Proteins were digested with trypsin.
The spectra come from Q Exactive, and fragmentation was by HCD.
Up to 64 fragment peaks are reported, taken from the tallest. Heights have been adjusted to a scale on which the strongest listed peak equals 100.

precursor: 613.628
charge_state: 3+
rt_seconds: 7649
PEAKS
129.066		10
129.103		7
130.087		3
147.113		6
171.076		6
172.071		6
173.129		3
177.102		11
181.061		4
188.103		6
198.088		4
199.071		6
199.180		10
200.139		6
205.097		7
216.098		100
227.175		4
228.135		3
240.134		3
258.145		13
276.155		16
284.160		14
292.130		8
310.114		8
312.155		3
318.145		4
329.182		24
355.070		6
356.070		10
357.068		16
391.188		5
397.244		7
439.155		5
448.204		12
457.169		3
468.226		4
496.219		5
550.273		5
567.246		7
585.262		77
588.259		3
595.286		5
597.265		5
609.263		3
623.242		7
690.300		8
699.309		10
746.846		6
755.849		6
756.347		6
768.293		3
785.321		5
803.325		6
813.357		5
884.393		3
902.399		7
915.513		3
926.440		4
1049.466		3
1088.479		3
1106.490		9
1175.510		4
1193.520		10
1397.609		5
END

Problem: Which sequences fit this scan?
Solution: TNILGFSGFVW[+31.9898]HGDEK (highly likely)

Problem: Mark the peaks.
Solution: 129.103 is y(1)-H2O; 130.087 is y(1)-NH3; 147.113 is y(1); 177.102 is GF-CO internal; 188.103 is a(2); 198.088 is b(2)-H2O; 199.071 is b(2)-NH3; 199.180 is IL-CO internal; 200.139 is NI-CO internal; 205.097 is GF internal; 216.098 is b(2); 227.175 is IL internal; 228.135 is NI internal; 258.145 is y(2)-H2O; 276.155 is y(2); 292.130 is GFS internal; 310.114 is HGD internal; 312.155 is b(3)-NH3; 318.145 is VW[+31.9898] internal; 329.182 is b(3); 439.155 is HGDE internal; 448.204 is y(4); 585.262 is y(5); 588.259 is y(10)-H2O++; 597.265 is y(10)++; 690.300 is y(12)-H2O++; 699.309 is y(12)++; 746.846 is y(13)-H2O++; 755.849 is y(13)++; 756.347 is y(13)++ iso1; 785.321 is y(6)-H2O; 803.325 is y(6); 884.393 is y(7)-H2O; 902.399 is y(7); 1049.466 is y(8); 1088.479 is y(9)-H2O; 1106.490 is y(9); 1175.510 is y(10)-H2O; 1193.520 is y(10); 1397.609 is y(12)

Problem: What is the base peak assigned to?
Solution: The signal at m/z 216.098 is annotated b(2): the first 2 residues (TN), charge 1+.

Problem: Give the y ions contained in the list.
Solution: y1, y2, y4, y5, y6, y7, y8, y9, y10, y12 and y13.